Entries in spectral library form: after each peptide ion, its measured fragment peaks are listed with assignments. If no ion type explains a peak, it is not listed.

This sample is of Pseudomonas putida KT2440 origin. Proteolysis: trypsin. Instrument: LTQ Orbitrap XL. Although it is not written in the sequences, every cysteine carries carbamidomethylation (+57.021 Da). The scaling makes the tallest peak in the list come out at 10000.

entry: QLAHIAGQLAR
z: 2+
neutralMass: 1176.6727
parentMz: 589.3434
mass_to_charge: [580.8334,615.3547,580.3391,728.4393,936.5336,110.0714,865.4957,544.3173,175.1183,433.2546,224.1396,214.1542,468.7735,433.2154,209.1036,546.3011,242.1490]
h: [10000,7846,6737,4580,2783,2675,1980,1971,1811,1423,1240,1091,1029,713,688,321,312]
ann: ["p-NH3^2","y6","p-H2O^2","y7","y9","immonium H","y8","y5","y1","y8^2","b2-H2O","a2","y9^2","b4-NH3","internal AH","b5-NH3","b2"]
Confidence: 0.98